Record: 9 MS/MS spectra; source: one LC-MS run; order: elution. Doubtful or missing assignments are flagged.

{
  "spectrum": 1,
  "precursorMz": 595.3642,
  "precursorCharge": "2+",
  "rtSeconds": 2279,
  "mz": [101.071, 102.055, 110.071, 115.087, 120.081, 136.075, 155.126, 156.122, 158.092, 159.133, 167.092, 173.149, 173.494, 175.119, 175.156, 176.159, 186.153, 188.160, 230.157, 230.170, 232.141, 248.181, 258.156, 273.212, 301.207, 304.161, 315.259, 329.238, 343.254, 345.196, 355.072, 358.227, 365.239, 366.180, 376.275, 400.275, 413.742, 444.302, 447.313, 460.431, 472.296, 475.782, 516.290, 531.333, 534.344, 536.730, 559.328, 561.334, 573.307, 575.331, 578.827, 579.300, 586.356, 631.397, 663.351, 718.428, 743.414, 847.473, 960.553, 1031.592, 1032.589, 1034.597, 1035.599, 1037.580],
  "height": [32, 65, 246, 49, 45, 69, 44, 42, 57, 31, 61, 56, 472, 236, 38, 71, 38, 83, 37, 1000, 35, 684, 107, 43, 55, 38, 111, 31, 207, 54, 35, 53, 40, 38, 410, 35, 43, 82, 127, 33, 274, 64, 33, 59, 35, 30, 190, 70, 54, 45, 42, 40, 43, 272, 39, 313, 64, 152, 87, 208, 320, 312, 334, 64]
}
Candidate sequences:
  [+229.1629]-LESPSAK[+229.1629] (95%)
Fragment ions:
230.170	intact tag
376.275	y1
718.428	y5
472.296	b2
631.397	y4
343.254	b1
559.328	b3
847.473	y6
447.313	y2
315.259	a1
444.302	a2
102.055	imm E
743.414	b5
531.333	a3
586.356	p-H2O++
534.344	y3

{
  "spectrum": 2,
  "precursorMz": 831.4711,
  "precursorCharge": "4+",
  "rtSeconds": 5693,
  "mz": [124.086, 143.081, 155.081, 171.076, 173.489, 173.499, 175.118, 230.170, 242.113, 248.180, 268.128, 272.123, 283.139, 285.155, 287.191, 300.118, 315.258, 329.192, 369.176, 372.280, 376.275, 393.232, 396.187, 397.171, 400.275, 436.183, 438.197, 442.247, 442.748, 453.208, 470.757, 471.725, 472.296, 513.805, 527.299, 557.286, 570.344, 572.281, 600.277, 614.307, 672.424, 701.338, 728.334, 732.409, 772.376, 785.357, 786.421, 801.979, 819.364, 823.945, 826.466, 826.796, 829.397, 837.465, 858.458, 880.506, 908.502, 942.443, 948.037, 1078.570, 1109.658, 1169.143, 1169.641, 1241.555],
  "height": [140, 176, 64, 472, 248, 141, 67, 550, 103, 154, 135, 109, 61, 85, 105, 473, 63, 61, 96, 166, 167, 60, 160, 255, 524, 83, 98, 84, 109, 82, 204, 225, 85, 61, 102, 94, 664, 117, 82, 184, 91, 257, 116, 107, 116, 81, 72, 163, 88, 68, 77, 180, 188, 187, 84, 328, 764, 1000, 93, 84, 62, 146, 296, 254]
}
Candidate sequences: none found

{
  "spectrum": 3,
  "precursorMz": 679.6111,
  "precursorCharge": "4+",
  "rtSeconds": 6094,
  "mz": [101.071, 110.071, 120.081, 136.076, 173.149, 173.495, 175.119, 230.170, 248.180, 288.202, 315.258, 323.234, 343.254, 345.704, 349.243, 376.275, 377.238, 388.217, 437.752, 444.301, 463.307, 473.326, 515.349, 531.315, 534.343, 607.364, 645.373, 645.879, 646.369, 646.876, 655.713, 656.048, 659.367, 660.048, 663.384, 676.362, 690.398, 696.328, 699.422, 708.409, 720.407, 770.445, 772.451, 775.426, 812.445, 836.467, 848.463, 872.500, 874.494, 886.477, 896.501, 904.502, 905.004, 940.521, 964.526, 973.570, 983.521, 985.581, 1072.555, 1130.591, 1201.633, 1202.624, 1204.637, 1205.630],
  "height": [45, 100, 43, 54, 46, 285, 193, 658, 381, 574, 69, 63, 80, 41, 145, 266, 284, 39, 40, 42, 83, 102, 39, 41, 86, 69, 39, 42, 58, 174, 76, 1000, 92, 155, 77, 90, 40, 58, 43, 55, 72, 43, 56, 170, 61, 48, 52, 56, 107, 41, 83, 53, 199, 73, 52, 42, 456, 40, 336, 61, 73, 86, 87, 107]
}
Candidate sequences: unknown

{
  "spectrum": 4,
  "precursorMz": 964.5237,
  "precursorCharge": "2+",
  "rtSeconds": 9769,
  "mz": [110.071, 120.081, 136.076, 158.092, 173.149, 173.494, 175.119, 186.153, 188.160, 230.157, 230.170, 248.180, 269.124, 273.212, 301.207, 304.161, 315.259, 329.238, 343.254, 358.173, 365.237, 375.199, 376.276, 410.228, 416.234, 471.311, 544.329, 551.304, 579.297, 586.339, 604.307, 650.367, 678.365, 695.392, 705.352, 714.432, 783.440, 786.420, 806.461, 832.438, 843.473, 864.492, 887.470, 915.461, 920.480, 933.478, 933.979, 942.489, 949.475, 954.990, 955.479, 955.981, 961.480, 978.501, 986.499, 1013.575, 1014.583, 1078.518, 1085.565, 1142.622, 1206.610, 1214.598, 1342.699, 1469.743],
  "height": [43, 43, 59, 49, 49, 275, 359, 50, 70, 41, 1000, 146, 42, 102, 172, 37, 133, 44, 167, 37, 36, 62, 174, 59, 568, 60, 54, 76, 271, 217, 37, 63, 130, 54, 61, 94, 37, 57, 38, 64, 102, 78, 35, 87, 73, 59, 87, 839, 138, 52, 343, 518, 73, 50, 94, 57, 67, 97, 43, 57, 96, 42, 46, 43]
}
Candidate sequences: unassigned

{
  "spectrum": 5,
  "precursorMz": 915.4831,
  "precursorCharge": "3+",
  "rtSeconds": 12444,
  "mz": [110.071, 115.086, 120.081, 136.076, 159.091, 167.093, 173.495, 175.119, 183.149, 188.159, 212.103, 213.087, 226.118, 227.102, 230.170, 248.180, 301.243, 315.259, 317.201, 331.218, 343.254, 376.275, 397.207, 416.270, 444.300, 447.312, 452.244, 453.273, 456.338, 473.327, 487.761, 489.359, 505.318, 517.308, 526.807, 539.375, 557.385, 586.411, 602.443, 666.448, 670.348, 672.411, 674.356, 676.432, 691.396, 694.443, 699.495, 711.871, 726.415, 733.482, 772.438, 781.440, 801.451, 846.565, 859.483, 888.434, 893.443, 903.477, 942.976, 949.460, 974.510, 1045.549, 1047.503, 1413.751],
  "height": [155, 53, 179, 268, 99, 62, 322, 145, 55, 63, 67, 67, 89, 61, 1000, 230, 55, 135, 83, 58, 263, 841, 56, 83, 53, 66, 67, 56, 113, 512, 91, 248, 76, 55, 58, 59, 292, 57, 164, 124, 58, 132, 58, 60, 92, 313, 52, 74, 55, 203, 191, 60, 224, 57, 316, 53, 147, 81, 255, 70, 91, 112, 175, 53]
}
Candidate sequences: not identified
Part of the spectrum fits: [+229.1629]-VASGEVMAAFC[+57.0215]LTEPSSGSDAASIR, charge 3, m/z 914.78; its peaks: y1 175.119, y5 517.308, b6 772.438, b7 903.477, b9 1045.549, y11 1047.503

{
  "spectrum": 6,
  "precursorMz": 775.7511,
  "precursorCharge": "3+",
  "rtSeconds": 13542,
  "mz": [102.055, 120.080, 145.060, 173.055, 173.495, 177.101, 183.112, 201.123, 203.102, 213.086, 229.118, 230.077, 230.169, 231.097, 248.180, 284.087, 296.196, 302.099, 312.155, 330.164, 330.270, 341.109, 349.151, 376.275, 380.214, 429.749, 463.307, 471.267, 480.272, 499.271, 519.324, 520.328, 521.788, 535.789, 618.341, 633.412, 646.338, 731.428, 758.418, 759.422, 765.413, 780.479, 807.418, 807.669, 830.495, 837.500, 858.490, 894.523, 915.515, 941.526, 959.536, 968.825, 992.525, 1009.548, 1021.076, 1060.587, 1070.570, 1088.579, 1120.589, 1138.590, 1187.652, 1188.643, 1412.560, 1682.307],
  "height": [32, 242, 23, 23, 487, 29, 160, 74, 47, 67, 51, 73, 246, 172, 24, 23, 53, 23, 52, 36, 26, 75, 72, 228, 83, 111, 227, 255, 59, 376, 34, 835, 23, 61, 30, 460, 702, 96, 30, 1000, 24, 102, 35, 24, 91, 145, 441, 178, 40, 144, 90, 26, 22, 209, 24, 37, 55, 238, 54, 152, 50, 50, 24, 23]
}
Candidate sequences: unknown

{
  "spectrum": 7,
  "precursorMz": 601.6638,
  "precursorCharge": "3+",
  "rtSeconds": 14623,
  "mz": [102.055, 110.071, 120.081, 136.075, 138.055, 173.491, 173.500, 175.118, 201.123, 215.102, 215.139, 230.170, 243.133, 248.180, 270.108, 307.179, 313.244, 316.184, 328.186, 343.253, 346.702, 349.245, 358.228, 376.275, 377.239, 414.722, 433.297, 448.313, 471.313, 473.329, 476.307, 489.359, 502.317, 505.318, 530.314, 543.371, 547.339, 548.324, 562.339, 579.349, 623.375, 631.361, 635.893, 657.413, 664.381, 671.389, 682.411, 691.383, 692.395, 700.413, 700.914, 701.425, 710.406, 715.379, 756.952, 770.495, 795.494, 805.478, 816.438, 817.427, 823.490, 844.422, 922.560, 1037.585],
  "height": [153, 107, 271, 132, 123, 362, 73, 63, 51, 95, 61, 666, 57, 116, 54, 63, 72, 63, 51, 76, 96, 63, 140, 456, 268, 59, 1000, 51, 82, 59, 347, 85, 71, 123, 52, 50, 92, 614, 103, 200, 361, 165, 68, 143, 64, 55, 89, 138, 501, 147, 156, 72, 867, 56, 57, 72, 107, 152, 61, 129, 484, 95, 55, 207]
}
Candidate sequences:
  [+229.1629]-LMAFLYTNDEK[+229.1629] (70%)
Fragment ions:
230.170	intact tag
692.395	b4
376.275	y1
120.081	imm F
102.055	imm E
805.478	b5
136.075	imm Y
817.427	y5-H2O
505.318	y2
343.253	b1

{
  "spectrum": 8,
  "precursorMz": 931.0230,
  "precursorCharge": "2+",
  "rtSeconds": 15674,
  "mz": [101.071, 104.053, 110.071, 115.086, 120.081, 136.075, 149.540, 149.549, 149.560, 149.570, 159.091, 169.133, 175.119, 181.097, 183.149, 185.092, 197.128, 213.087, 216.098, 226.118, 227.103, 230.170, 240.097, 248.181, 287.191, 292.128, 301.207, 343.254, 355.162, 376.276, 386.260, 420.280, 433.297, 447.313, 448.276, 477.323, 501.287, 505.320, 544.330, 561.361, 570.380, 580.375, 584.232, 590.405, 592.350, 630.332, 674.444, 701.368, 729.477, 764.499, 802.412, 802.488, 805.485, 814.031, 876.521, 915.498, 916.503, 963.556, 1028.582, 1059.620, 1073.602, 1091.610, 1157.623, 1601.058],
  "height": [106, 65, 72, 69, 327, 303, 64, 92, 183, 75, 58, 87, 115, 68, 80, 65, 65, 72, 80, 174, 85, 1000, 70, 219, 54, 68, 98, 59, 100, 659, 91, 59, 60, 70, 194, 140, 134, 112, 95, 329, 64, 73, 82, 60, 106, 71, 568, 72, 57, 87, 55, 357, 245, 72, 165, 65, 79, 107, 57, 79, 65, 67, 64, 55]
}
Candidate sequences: none found
Part of the spectrum fits: [+229.1629]-AFLLMASQYQQPQENDVAALLK[+229.1629]PISEK[+229.1629], charge 4, m/z 930.77; its peaks: y1 376.276, b2 448.276, y2 505.320, b3 561.361, y3 592.350, b4 674.444, y5 802.488, b5 805.485, b6 876.521, b7 963.556, b8 1091.610

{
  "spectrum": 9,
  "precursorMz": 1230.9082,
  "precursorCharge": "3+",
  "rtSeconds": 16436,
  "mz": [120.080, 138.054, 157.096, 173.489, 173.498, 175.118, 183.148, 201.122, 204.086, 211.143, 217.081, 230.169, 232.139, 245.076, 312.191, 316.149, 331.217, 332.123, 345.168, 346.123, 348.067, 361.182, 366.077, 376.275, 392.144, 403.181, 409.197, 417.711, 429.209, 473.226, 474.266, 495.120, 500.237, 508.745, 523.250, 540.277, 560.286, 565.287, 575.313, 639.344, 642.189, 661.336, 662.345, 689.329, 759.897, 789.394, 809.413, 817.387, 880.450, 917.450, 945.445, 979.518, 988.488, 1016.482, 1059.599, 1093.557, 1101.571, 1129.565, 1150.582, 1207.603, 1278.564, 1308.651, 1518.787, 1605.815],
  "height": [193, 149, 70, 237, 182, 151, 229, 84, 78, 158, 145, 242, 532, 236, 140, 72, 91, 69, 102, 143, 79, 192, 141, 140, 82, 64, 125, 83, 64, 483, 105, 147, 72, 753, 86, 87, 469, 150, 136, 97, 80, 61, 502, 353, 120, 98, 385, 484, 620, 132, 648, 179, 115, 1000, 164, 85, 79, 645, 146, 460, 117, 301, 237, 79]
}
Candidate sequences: no confident match

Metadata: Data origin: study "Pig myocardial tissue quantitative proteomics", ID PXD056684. Origin (species): Sus scrofa domesticus. Recorded for this sample: strain: Large White; material: myocardial tissue. The digesting enzyme was trypsin. The instrument in this experiment was Orbitrap Fusion; ions were fragmented by HCD.